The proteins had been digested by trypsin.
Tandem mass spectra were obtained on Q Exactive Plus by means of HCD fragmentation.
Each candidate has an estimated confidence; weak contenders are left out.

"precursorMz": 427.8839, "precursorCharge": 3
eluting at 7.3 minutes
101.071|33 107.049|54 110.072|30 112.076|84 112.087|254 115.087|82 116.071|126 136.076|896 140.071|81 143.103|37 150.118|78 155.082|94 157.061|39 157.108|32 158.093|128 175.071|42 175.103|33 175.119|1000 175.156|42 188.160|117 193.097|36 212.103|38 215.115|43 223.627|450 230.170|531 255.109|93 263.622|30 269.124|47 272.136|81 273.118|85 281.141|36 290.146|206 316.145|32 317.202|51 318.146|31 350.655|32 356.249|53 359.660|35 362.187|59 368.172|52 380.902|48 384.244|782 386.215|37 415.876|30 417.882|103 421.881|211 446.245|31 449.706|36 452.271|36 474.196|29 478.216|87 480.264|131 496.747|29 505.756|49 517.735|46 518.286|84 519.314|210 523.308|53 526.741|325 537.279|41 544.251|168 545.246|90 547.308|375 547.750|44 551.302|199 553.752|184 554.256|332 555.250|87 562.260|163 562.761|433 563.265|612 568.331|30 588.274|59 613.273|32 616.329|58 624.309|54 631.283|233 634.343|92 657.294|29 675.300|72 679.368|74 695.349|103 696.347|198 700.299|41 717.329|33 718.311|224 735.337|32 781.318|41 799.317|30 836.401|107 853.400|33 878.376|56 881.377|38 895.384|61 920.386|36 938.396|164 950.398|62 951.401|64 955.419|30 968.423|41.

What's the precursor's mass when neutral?
The m/z less the proton mass (1.00728), all multiplied by 3, is 1280.630 Da.

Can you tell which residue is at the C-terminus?
R, arginine.

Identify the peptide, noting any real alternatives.
(+229.16)-PGYSSDRDR [secure, 99%]

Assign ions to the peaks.
175.119 y1, 290.146 y2, 446.245 y3, 223.627 y3++, 281.141 y4++, 735.337 y6, 368.172 y6++, 449.706 y7++, 955.419 y8, 478.216 y8++, 384.244 b2, 547.308 b3, 634.343 b4, 836.401 b6, 496.747 b7++, 157.108 y1-H2O, 158.093 y1-NH3, 272.136 y2-H2O, 273.118 y2-NH3, 215.115 y3-NH3++, 544.251 y4-NH3, 631.283 y5-NH3, 316.145 y5-NH3++, 717.329 y6-H2O, 718.311 y6-NH3, 359.660 y6-NH3++, 881.377 y7-NH3, 938.396 y8-NH3, 616.329 b4-H2O, 356.249 a2, 519.314 a3, 421.881 parent-H2O+++, 157.061 internal SS-H2O, 175.071 internal SS, 474.196 internal SDRD, 112.087 imm(R-NH3), 136.076 imm(Y), 230.170 cleaved tag

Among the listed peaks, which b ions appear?
b2, b3, b4, b6 and b7.

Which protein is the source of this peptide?
Probable ATP-dependent RNA helicase DDX5 (DDX5, A0A3S5ZPN3), residues 2 to 10.

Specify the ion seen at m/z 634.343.
m/z 634.343 is b4: the first 4 residues (PGYS), charge 1+.